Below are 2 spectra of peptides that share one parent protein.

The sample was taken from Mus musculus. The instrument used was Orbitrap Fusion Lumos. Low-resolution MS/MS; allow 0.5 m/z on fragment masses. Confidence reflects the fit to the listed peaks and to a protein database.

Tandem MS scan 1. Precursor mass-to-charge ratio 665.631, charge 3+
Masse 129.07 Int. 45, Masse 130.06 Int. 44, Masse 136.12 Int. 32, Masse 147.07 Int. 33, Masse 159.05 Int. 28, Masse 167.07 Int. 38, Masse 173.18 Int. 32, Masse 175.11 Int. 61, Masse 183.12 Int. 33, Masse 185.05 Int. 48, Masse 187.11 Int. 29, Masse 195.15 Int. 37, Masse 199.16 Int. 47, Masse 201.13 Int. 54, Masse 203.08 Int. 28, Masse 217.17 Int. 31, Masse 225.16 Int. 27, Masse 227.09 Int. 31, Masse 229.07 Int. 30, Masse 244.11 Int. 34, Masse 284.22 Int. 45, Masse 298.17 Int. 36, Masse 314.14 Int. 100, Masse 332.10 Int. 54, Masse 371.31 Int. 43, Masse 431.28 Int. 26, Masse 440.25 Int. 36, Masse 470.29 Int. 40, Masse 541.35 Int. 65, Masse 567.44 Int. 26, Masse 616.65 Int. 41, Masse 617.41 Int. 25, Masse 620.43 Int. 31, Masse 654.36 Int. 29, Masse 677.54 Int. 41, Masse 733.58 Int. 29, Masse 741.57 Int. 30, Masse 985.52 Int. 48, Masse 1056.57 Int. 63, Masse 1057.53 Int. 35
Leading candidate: DSEVLS[Phospho]PMADESLAVSHK (prob. 0.99)
What each peak is:
mz,ion
147.07,y(1)+
175.11,a(2)+
185.05,b(2)-H2O+
203.08,b(2)+
284.22,y(2)+
314.14,b(3)-H2O+
332.10,b(3)+
371.31,y(3)+
431.28,b(4)+
470.29,y(4)+
541.35,y(5)+
654.36,y(6)+
677.54,y(13)-H3PO4++
741.57,y(7)+
985.52,y(9)+
1056.57,y(10)+
1057.53,y(10)+ iso1

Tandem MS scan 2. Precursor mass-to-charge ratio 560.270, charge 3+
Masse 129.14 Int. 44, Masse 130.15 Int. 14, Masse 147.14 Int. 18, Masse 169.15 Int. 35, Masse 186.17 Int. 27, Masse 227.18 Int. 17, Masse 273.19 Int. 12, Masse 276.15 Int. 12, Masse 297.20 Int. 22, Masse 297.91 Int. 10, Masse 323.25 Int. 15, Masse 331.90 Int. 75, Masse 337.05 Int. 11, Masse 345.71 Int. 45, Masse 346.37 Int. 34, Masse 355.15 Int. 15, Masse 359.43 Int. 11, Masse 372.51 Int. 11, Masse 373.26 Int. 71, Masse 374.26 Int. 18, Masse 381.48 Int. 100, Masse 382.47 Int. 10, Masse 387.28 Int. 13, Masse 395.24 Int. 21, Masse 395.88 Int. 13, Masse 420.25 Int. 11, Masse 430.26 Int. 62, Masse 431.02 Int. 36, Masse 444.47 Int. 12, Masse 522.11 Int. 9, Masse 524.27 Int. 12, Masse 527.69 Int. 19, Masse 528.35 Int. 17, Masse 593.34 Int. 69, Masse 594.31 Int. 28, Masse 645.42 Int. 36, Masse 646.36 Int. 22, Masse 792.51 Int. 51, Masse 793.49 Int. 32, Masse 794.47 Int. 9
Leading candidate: TERHS[Phospho]PVFSGKPEK (prob. 0.99)
What each peak is:
mz,ion
129.14,y(1)-H2O+
147.14,y(1)+
276.15,y(2)+
297.20,b(5)-H3PO4++
323.25,y(6)++
345.71,b(8)+++ or b(6)-H3PO4++
346.37,b(5)++
355.15,y(3)-H2O+
373.26,y(3)+
374.26,y(3)+ iso1
387.28,b(3)+
444.47,b(7)++
524.27,b(4)+
527.69,parent-H3PO4+++
593.34,b(5)-H3PO4+
594.31,b(5)-H3PO4+ iso1
645.42,y(6)+
792.51,y(7)+
793.49,y(7)+ iso1

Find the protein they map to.
Ankyrin-2 (Ank2, Q8C8R3).